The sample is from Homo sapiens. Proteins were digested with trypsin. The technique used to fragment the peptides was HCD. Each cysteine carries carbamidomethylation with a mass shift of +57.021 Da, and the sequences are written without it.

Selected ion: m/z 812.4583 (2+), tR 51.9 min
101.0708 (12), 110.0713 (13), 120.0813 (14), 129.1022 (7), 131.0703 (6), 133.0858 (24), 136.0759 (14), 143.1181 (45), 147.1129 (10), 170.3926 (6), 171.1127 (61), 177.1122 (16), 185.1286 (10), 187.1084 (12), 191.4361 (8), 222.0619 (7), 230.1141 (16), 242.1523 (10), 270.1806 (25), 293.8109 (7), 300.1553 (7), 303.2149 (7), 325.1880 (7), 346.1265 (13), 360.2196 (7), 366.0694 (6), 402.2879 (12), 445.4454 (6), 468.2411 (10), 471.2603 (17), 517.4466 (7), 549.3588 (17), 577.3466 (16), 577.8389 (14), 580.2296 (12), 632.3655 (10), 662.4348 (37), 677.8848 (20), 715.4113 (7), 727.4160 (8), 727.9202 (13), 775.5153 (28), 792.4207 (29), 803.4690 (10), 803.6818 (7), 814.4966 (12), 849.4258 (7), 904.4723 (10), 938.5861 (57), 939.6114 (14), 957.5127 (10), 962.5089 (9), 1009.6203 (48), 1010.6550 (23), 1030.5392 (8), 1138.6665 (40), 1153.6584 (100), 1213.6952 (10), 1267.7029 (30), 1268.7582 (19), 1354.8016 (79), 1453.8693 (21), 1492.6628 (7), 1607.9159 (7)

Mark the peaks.
imm(F) = 120.0813, y1-H2O = 129.1022, imm(Y) = 136.0759, a2 = 143.1181, y1 = 147.1129, b2 = 171.1127, VS internal = 187.1084, b3 = 270.1806, y2 = 303.2149, SEE internal = 346.1265, y3 = 402.2879, b5-H2O = 468.2411, y4 = 549.3588, y5 = 662.4348, y11++ = 677.8848, y12++ = 727.4160, y12++ M+1 = 727.9202, y6 = 775.5153, parent-H2O++ = 803.4690, y7 = 938.5861, y8 = 1009.6203, y9 = 1138.6665, y10 = 1267.7029

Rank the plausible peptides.
GIVSEEAYILFVRK [0.99]

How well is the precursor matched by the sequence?
Calculation gives m/z 812.4589, hence an error of -0.7 ppm.

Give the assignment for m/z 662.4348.
You are looking at y5 at m/z 662.4348, which corresponds to the last 5 residues (LFVRK), charge 1+.